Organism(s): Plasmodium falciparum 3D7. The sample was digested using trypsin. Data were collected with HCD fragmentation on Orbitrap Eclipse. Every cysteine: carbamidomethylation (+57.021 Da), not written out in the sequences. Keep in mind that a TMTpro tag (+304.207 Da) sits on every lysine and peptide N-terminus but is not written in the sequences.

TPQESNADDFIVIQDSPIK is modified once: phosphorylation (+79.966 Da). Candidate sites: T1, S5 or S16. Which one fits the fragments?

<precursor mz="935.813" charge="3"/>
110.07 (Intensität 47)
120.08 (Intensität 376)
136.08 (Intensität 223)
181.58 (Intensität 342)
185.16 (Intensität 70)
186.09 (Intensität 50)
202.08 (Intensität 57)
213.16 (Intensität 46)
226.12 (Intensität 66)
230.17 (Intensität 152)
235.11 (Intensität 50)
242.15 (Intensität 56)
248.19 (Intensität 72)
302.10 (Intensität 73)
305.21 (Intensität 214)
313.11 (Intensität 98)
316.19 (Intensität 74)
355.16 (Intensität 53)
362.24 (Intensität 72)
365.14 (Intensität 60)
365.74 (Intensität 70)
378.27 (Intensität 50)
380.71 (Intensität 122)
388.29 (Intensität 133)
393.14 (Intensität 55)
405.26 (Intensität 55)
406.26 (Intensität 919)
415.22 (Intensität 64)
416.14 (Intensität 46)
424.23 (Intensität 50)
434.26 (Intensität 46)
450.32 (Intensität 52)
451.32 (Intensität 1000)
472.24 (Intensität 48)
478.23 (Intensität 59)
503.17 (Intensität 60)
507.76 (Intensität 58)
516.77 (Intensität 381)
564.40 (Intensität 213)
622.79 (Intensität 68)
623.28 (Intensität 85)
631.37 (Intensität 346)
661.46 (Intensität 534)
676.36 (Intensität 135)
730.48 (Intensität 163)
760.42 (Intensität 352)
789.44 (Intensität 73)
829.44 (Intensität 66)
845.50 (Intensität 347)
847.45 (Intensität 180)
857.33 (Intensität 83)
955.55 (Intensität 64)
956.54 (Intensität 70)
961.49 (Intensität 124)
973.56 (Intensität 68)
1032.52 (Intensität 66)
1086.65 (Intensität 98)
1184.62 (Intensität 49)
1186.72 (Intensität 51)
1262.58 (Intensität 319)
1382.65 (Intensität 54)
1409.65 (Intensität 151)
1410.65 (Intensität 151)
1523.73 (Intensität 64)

The modification resides on S16; written in full, TPQESNADDFIVIQDS(+79.97)PIK. The observation of b5 at 847.45, b9 at 1262.58 and b10 at 1409.65 is consistent with S16 and inconsistent with S5. What is seen for b1 at 406.26, b3 at 631.37 and b4 at 760.42 fits S16 and does not fit T1.

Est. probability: 99%
Peak labels: {"120.08": "Imm-F", "185.16": "int IV-CO", "186.09": "int NA", "202.08": "int SN", "213.16": "int IV", "226.12": "int PQ", "242.15": "int IQ", "302.10": "int ADD", "305.21": "cleaved tag", "355.16": "int PQE", "365.74": "y4-H3PO4++", "378.27": "a1", "406.26": "b1", "416.14": "int NADD", "451.32": "y1", "472.24": "y5++", "564.40": "y2", "631.37": "b3", "661.46": "y3", "730.48": "y4-H3PO4", "760.42": "b4", "829.44": "b5-H2O", "845.50": "y5-H3PO4", "847.45": "b5", "961.49": "b6", "973.56": "y6-H3PO4", "1032.52": "b7", "1086.65": "y7-H3PO4", "1184.62": "y7", "1262.58": "b9", "1409.65": "b10", "1410.65": "b10 isotope"}